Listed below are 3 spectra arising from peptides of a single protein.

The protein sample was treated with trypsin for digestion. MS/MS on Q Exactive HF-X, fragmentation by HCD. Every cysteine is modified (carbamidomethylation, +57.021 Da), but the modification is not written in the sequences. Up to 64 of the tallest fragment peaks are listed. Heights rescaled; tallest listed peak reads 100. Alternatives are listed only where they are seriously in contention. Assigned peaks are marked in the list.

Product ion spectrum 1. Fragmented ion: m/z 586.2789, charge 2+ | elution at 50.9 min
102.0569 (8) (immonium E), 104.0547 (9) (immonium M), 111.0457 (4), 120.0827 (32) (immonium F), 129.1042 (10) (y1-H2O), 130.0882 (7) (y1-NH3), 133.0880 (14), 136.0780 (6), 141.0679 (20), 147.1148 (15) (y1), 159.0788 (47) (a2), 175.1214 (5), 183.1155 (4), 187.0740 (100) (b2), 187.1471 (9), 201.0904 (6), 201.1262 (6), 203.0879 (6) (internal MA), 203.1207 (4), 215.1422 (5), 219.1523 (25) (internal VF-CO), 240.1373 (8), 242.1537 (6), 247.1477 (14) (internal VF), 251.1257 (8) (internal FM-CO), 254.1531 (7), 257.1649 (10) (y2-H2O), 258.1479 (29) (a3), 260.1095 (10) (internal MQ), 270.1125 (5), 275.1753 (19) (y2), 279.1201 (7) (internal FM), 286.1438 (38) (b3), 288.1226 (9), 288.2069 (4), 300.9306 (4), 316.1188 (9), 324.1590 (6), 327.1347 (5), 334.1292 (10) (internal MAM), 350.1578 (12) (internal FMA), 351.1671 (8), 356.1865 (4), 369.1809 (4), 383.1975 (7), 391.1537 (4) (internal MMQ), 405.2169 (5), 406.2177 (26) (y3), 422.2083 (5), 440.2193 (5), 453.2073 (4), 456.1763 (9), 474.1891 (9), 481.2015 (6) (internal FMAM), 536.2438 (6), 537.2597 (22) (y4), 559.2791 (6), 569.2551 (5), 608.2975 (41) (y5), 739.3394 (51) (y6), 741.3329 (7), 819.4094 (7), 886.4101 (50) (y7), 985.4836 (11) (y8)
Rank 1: GEVFMAMMQK
ID confidence: 99%

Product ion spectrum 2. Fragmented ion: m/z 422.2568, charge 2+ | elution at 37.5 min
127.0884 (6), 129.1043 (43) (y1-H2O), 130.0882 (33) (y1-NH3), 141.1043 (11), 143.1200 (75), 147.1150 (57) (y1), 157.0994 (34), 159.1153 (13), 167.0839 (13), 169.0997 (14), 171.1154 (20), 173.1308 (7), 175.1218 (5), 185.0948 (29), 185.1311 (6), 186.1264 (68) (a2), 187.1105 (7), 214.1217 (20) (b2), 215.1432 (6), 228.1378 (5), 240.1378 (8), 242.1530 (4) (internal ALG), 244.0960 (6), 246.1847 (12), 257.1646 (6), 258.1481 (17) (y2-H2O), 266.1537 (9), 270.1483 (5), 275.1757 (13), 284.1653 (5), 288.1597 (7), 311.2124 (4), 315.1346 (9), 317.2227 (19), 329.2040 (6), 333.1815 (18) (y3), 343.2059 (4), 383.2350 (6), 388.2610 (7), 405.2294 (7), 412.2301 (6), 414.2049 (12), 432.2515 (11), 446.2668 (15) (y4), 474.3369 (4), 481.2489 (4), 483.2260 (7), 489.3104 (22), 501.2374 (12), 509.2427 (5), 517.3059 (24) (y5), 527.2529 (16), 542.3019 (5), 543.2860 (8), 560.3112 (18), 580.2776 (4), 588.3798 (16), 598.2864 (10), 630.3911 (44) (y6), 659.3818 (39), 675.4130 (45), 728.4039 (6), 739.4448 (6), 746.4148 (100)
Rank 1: NVIALGEK
ID confidence: 98%

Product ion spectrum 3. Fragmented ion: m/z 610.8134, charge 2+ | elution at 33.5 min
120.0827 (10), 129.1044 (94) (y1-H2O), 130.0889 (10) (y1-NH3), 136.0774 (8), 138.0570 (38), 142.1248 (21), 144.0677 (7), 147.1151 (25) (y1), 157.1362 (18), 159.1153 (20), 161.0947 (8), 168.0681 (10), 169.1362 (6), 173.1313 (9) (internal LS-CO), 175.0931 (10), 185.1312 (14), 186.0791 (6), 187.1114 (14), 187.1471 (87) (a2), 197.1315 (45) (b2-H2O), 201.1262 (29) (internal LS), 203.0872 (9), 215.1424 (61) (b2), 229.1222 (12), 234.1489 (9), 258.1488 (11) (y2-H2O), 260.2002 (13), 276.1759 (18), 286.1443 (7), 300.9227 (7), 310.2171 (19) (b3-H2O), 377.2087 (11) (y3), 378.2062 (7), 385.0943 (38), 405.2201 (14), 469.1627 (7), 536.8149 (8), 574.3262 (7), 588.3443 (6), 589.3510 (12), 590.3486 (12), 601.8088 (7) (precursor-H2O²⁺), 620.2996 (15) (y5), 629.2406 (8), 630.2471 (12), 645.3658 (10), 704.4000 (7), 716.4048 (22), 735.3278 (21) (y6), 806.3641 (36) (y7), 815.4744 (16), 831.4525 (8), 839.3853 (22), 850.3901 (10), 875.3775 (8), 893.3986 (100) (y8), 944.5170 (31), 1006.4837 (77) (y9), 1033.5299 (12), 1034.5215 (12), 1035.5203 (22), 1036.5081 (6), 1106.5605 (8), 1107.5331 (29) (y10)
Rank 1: ITLSADNETEK
ID confidence: 99%
Likely interfering peptide: FKEVAAAQDIK, 2+, precursor 610.35. Ions: 260.2002 y2, 276.1759 b2, 405.2201 b3, 574.3262 y5, 645.3658 y6, 716.4048 y7, 815.4744 y8, 944.5170 y9

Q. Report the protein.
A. DNA polymerase III PolC-type (polC, A0A1D2JQL0, Brochothrix thermosphacta).

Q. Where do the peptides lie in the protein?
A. ITLSADNETEK (128-138), GEVFMAMMQK (668-677), NVIALGEK (721-728).

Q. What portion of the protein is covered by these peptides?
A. 2% of the protein: 29 of 1439 residues.